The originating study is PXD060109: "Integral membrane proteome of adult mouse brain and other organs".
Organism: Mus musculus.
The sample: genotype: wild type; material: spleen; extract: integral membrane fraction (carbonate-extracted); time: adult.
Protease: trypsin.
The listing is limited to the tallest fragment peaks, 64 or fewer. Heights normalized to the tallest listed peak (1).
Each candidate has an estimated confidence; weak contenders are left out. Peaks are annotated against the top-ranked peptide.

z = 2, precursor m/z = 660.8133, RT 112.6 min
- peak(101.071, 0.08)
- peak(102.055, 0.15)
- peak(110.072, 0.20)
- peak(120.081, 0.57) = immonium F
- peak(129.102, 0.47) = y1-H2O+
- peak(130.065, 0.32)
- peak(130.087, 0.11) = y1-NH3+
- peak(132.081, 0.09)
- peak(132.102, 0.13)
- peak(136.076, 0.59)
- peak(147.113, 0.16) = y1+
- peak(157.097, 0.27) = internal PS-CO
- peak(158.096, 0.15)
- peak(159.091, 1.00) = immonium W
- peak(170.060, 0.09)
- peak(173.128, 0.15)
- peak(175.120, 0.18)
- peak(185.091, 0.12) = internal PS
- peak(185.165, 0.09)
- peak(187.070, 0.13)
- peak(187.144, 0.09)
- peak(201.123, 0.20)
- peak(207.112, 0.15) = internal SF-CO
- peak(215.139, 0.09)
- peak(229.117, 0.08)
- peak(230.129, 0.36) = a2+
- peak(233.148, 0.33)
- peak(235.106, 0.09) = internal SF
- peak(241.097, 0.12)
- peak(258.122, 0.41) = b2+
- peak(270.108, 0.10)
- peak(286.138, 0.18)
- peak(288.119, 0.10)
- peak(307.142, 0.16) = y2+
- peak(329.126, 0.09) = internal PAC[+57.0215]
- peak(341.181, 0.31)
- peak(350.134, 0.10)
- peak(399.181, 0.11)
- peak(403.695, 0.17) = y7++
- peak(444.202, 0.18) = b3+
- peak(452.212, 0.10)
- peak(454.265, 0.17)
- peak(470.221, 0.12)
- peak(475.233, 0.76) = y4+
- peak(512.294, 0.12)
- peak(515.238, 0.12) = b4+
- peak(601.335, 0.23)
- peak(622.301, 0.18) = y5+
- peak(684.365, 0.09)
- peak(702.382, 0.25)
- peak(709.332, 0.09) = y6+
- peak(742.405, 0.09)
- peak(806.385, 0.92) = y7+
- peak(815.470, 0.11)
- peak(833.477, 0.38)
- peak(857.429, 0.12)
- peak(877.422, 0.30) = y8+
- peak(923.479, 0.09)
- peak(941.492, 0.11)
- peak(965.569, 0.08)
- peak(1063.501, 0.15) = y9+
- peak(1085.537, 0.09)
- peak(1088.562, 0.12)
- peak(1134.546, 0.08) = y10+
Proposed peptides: {"WAWAPSFPAC[+57.0215]K": "secure, 99%"}
Modifications: carbamidomethylation on C10
Calculated monoisotopic mass: 1319.6121 Da
Bond coverage: 9 of 10
Source protein: Megakaryocyte and platelet inhibitory receptor G6b (Mpig6b, D7PDD4)
Organism: Mus musculus
Observed mass: 1319.612 Da
Residues whose order the peaks leave open: P8-A9